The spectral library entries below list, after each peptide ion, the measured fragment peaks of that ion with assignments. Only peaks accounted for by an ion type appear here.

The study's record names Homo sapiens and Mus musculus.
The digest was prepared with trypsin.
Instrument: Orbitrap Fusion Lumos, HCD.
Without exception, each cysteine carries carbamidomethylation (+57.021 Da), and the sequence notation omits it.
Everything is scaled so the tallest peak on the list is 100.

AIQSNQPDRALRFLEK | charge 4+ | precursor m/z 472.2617
147.113 17 y1
157.134 100 a2
185.129 15 b2
202.082 3 SN internal
258.145 4 y2-H2O
276.155 3 y2
330.141 12 QSN internal
415.575 5 y10+++
496.277 6 y12+++
516.820 19 y8++
525.287 34 y13+++
567.973 17 y14+++
605.665 7 y15+++
613.852 10 y10-H2O++
614.347 15 y10-NH3++
622.859 51 y10++
677.883 4 y11-H2O++
678.377 7 y11-NH3++
686.889 15 y11++
735.398 5 y12-NH3++
743.910 22 y12++
787.424 31 y13++
842.942 8 y14-NH3++
P(correct): 0.99

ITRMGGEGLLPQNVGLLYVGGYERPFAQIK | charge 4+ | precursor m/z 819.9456
147.113 3 y1
198.124 3 PQ-CO internal
226.119 18 PQ internal
260.197 3 y2
284.197 4 GLL internal
340.162 17 PQN internal
401.698 4 b8++
439.230 11 PQNV internal
458.240 6 b9++
514.783 3 b10++
609.336 3 PQNVGL internal
633.337 4 y11++
682.870 5 y12++
683.371 6 y12++ M+1
684.359 3 b13++
703.414 4 y6
733.893 5 b14++
750.408 40 y20+++
764.402 16 y13++
788.105 5 y21+++
802.388 20 b8
859.515 3 y7
877.486 6 y15++
887.477 14 a9
905.997 57 y16++
915.472 63 b9
955.529 11 y17++
1000.561 33 a10
1012.552 28 y18++
1028.556 100 b10
1068.070 4 y19-NH3++
1076.582 7 y19++
1116.596 7 y20-NH3++
1125.107 55 y20++
1208.643 4 y10
1253.665 3 b12
1265.663 19 y11
1364.732 10 y12
1527.795 11 y13
1640.879 5 y14
1810.980 4 y16
P(correct): 0.99

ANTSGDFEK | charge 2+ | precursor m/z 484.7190
147.113 25 y1
169.061 21 b2-NH3
186.087 40 b2
216.098 11 NT internal
258.144 10 y2-H2O
276.156 10 y2
287.135 8 b3
423.222 15 y3
440.194 25 y8-H2O++
595.272 55 y5
682.304 73 y6
783.352 100 y7
P(correct): 0.99